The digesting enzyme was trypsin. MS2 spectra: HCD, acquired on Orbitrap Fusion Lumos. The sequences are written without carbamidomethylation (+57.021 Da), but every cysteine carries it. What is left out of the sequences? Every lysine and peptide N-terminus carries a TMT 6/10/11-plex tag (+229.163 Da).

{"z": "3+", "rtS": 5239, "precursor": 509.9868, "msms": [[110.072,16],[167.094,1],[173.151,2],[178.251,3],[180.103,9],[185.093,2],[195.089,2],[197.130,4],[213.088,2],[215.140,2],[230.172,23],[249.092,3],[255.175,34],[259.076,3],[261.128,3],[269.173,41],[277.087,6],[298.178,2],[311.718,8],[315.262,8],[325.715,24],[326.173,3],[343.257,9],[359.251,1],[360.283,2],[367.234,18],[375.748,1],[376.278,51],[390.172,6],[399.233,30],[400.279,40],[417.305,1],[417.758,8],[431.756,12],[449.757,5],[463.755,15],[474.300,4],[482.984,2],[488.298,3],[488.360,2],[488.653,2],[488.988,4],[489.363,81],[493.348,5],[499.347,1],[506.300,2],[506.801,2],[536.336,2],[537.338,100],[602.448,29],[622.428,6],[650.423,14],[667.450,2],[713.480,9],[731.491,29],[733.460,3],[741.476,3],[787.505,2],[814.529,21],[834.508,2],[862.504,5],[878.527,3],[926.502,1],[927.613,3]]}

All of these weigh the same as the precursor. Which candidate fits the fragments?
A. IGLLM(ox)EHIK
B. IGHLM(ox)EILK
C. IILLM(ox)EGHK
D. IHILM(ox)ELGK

B, sequence IGHLM(ox)EILK. The number of matched b and y ions is 4 for A, 14 for B, 2 for C and 2 for D.

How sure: confident
Fragment ions:
110.07 H immonium
167.09 int GH-CO
195.09 int GH
230.17 cleaved tag
249.09 int M(ox)E-CO
259.08 int M(ox)E-H2O
261.13 int LM(ox)
269.17 b3(2+)
277.09 int M(ox)E
315.26 a1
325.72 b4(2+)
343.26 b1
359.25 y1-NH3
376.28 y1
390.17 int LM(ox)E
399.23 b5(2+)
400.28 b2
463.76 b6(2+)
488.65 p-CH4SO(3+)
489.36 y2
537.34 b3
602.45 y3
622.43 a4
650.42 b4
713.48 y4-H2O
731.49 y4
733.46 b5-CH4SO
814.53 y5-CH4SO
862.50 b6-CH4SO
878.53 y5
926.50 b6
927.61 y6-CH4SO